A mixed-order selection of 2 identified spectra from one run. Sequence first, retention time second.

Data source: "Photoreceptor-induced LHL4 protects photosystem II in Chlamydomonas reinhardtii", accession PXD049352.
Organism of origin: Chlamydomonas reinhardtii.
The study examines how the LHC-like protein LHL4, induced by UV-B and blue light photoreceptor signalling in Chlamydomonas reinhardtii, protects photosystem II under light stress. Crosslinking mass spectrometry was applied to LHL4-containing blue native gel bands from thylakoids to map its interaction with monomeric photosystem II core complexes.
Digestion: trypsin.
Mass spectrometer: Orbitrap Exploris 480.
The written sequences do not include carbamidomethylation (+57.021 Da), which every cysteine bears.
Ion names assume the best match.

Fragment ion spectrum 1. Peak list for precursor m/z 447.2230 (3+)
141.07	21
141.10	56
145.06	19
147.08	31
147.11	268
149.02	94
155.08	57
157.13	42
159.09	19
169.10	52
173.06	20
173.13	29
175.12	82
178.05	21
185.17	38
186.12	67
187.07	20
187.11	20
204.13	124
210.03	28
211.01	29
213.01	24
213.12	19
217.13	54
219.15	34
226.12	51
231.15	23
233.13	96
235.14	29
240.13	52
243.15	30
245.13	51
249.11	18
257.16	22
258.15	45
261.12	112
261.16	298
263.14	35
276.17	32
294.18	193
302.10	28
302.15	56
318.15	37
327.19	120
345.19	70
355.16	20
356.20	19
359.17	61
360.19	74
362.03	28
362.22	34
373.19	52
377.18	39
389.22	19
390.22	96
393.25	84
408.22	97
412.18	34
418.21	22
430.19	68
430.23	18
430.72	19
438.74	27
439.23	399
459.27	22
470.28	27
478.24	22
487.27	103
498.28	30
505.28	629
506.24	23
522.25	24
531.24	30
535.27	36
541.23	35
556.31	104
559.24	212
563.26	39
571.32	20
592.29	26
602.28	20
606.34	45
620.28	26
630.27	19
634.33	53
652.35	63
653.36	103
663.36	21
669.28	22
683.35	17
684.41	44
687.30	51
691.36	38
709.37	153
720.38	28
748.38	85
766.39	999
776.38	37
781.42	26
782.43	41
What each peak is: y1 = 147.11; y2 = 294.18; y3 = 393.25; y4 = 556.31; y5 = 653.36; y5²⁺ = 327.19; y7 = 781.42; b2 = 258.15; b4 = 430.19; b5 = 559.24; b6 = 630.27; b7 = 687.30; y2-H2O = 276.17; b2-H2O = 240.13; b3-H2O = 355.16; b4-H2O = 412.18; b5-H2O = 541.23; b7-H2O = 669.28; a5 = 531.24; a6 = 602.28; int AGP = 226.12; int EN[Deamidated]G = 302.10; int GPY = 318.15; int PYV = 360.19
Proposed sequence: KEN[Deamidated]GEAGPYVFK
Certainty: 95%
Retention time: 39.7 min

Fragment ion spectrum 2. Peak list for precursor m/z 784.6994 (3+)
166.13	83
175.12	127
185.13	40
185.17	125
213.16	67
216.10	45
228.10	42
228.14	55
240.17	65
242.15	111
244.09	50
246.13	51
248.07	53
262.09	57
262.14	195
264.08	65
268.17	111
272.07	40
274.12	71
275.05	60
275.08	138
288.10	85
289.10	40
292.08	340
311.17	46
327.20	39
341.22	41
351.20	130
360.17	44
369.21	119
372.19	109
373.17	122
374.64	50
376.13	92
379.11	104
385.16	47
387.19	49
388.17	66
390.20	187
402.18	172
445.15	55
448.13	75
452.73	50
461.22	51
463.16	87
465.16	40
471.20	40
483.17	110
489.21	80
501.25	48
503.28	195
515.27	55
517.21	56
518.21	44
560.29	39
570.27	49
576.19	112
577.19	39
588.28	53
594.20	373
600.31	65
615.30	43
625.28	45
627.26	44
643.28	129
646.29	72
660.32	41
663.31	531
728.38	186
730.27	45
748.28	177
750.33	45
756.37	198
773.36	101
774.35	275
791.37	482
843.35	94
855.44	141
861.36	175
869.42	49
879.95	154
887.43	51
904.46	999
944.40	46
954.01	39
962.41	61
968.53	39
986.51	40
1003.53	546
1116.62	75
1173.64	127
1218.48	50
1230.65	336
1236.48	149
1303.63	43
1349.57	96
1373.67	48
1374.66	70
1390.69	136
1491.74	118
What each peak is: y2 = 262.14; y3 = 390.20; y4 = 503.28; y5 = 663.31; y6 = 791.37; y7 = 904.46; y7²⁺ = 452.73; y8 = 1003.53; y9 = 1116.62; y10 = 1173.64; y11 = 1230.65; y12 = 1390.69; y13 = 1491.74; y16²⁺ = 879.95; b2 = 292.08; b3 = 379.11; b5 = 594.20; b7 = 748.28; b8 = 861.36; b9 = 962.41; b12 = 1236.48; b13 = 1349.57; y3-H2O = 372.19; y3-NH3 = 373.17; y5-NH3 = 646.29; y6-H2O = 773.36; y6-NH3 = 774.35; y6-H2O²⁺ = 387.19; y7-NH3 = 887.43; y8-NH3 = 986.51; y12-NH3 = 1373.67; b4-H2O = 448.13; b5-H2O = 576.19; b7-H2O = 730.27; b8-H2O = 843.35; b9-H2O = 944.40; b12-H2O = 1218.48; a2 = 264.08; int LV-CO = 185.17; int LV = 213.16; int SQ = 216.10; int GGL = 228.14; int LQ = 242.15; int QD = 244.09; int CL-CO = 246.13; int CS = 248.07; int TC = 262.09; int PGI = 268.17; int CL = 274.12; int CGG = 275.08; int QC = 289.10; int GGLV = 327.20; int VLQ = 341.22; int PGIT = 369.21; int TCGG = 376.13; int CGGL = 388.17; int LQC = 402.18; int CSSQ = 463.16; int VLQC = 501.25; int LQCL = 515.27; int CLQD = 517.21; y12-NH3+i = 1374.66
Proposed sequence: MCSSQPGITCGGLVLQCLQDK
Certainty: 99%
Retention time: 82.4 min